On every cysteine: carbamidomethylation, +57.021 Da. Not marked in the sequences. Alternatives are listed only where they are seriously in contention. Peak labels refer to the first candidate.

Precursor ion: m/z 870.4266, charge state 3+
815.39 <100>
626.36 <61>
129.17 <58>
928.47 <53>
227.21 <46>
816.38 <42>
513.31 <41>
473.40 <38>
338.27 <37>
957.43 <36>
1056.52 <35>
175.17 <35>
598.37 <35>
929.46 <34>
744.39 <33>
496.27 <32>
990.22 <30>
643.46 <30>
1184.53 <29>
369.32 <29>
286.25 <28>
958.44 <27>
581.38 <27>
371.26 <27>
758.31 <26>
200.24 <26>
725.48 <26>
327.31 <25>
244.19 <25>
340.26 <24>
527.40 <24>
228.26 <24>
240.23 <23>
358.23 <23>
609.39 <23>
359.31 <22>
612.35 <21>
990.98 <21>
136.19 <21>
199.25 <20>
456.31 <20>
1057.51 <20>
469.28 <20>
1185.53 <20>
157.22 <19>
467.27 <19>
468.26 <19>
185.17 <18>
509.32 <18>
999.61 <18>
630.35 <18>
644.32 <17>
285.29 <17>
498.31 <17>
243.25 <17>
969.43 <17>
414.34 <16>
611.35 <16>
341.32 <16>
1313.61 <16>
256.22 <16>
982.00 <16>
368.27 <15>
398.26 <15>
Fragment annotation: 175.17 is y1, 338.27 is y2, 467.27 is y3, 630.35 is y4, 744.39 is y5, 815.39 is y6, 928.47 is y7, 1056.52 is y8, 1184.53 is y9, 1313.61 is y10, 200.24 is b2, 957.43 is b9, 990.22 is b18 2+, 157.22 is y1-H2O, 612.35 is y4-H2O, 626.36 is b6-H2O, 136.19 is imm Y, 816.38 is y6 13C, 929.46 is y7 13C, 958.44 is b9 13C, 1057.51 is y8 13C, 1185.53 is y9 13C
Best match: AKPIM(+15.99)SQANPELEQQIANYEYR [very high, 99%]
Calculated mass: 2608.2592 Da | Error: -0.5 ppm | Bond coverage: 12 of 21 | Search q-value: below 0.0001 | Order not fixed by the main ion series: A1-K2, P3-N9, P10-L12

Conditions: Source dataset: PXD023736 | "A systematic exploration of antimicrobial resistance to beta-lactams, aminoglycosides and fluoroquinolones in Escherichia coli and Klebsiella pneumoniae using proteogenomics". The sample is from Escherichia coli. Enzyme used for proteolysis: trypsin. MS instrument: Orbitrap Fusion Lumos | fragmentation: HCD. The fragment scans are low resolution (about ±0.5 m/z).